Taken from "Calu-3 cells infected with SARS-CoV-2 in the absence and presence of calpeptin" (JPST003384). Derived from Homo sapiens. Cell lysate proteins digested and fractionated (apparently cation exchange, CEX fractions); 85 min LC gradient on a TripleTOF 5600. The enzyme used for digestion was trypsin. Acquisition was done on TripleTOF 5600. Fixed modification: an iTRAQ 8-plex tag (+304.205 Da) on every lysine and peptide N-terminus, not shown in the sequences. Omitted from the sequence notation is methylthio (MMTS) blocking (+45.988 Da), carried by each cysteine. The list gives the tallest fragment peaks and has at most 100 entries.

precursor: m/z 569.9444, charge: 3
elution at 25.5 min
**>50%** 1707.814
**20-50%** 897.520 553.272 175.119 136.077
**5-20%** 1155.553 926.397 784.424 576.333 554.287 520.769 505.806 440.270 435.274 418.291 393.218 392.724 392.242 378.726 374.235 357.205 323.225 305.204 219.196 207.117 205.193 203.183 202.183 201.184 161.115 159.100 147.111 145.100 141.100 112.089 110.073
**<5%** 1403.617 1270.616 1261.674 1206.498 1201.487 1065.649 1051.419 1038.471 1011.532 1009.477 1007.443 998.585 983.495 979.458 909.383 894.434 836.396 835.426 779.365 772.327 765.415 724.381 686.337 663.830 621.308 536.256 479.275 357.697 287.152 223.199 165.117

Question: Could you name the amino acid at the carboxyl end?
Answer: R, arginine.

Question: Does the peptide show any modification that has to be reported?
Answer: No, nothing to report.

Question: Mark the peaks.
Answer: 175.119 [y(1) +R] | 553.272 [y(4) +NTY] | 926.397 [y(7) +EED] | 392.242 [b(1) +S] | 479.275 [b(2) +S] | 520.769 [b(6)++] | 1155.553 [b(7) +D] | 765.415 [b(4)-NH3] | 1707.814 [parent] | 136.077 [imm. Y]

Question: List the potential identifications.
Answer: SSFREEDNTYR (prob. 0.99)

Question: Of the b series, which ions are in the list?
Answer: b1, b2, b6 and b7.